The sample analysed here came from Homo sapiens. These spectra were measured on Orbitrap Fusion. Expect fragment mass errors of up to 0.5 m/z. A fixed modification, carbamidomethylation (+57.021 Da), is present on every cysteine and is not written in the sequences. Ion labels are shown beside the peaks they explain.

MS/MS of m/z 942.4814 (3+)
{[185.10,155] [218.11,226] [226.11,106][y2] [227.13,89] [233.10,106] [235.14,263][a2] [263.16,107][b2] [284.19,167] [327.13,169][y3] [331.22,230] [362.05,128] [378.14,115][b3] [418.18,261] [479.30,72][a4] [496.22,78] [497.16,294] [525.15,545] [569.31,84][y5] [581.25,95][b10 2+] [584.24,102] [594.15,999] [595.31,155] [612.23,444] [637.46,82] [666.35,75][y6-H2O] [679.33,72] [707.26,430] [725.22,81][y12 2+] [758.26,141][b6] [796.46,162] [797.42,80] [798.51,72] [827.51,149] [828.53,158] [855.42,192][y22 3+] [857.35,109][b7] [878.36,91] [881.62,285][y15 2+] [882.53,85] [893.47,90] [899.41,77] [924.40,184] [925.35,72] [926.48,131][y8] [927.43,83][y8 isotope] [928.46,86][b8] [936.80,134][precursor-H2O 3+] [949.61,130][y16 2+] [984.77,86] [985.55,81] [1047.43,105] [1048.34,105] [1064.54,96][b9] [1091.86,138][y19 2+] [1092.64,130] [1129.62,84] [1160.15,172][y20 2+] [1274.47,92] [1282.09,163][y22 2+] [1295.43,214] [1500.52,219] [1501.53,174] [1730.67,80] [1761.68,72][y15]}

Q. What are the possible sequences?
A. YVDEK(+8)DVAK(+8)PSEEEQK(+8)ELDEITAK(+8) [99%]

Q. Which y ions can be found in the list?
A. y2, y3, y5, y8, y12, y15, y16, y19, y20 and y22.

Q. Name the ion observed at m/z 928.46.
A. You are looking at b8 at m/z 928.46, which corresponds to the first 8 residues (YVDEKDVA), charge 1+.

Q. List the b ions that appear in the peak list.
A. b2, b3, b6, b7, b8, b9 and b10.